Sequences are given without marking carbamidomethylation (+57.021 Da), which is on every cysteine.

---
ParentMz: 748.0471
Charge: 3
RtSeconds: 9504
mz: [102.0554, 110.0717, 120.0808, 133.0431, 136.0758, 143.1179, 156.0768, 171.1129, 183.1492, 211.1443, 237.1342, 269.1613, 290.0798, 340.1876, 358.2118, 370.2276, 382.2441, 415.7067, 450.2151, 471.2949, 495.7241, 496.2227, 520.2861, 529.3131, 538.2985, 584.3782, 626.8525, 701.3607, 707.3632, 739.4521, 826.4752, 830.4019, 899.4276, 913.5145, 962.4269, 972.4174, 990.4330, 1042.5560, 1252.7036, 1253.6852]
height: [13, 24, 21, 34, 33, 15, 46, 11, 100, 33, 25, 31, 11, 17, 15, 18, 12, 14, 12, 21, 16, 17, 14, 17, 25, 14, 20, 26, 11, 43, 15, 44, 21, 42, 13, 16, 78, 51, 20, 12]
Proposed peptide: VHTSLYECPIESSPLFLLH
P(correct): 0.99
Modified residues: only the fixed ones
Elemental formula: C103H156N24O30S
Calculated monoisotopic mass: 2241.1140 Da
Intensity explained: 91%
Cleavages seen: 13 of 18
From protein: Laminin subunit alpha-4 (LAMA4, Q16363)
Location: 1395-1413
Peak identities: int PI-CO (183.1492), b8 (990.4330), y9 (1042.5560), y1 (156.0768), b7 (830.4019), y6 (739.4521), y8 (913.5145), imm C(cam) (133.0431), imm Y (136.0758), int PI (211.1443), y2 (269.1613), b6 (701.3607), b5 (538.2985), b2 (237.1342), imm H (110.0717), int PLFL (471.2949), imm F (120.0808), y11^2+ (626.8525), y11 (1252.7036), y6^2+ (370.2276), b8^2+ isotope (496.2227), y4 (529.3131), int PIE (340.1876), b8-H2O (972.4174), b8^2+ (495.7241), y7 (826.4752), int PLF (358.2118), int PLFLL (584.3782), b7^2+ (415.7067), b5-H2O (520.2861), imm E (102.0554), y3 (382.2441), int EC (290.0798)

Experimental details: The sample was taken from Homo sapiens. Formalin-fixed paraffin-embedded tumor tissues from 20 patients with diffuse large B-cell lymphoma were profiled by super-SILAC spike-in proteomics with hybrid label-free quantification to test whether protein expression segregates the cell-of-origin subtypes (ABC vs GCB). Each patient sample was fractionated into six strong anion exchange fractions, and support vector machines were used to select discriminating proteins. Sample conditions: material: formalin-fixed paraffin-embedded tumor tissue; clinical group: diffuse large B-cell lymphoma; mixed: patient tumor and super-SILAC cell line standard; extract: tryptic peptides, strong anion exchange fractionation. Fragmentation mode: HCD.